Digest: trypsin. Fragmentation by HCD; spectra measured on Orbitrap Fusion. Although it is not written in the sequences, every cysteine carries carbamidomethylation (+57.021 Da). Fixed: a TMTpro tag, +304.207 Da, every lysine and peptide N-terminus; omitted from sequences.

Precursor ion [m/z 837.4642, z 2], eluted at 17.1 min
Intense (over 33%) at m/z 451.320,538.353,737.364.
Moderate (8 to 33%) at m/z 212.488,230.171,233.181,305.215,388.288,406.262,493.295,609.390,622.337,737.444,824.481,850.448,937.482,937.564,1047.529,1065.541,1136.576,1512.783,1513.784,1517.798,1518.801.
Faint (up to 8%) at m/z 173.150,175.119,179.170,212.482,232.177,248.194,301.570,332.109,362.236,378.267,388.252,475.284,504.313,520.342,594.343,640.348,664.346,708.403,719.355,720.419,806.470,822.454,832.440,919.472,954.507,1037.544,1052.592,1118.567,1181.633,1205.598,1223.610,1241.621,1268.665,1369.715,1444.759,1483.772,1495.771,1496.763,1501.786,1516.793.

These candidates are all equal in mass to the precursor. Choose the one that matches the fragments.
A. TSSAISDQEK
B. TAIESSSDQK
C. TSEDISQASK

(C)

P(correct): 0.99
Fragment matches:
y1 +K	451.320
y2 +S	538.353
y3 +A	609.390
y4 +Q	737.444
y5 +S	824.481
y6 +I	937.564
y7 +D	1052.592
y8 +E	1181.633
y9 +S	1268.665
b1 +T	406.262
b2 +S	493.295
b3 +E	622.337
b4 +D	737.364
b5 +I	850.448
b6 +S	937.482
b7 +Q	1065.541
b8 +A	1136.576
b9 +S	1223.610
y2-H2O	520.342
y4-NH3	720.419
y5-H2O	806.470
b2-H2O	475.284
b4-H2O	719.355
b5-H2O	832.440
b6-H2O	919.472
b7-H2O	1047.529
b8-H2O	1118.567
b9-H2O	1205.598
a1	378.267
a3	594.343
a5	822.454
a7	1037.544
SED internal	332.109
tag ion	305.215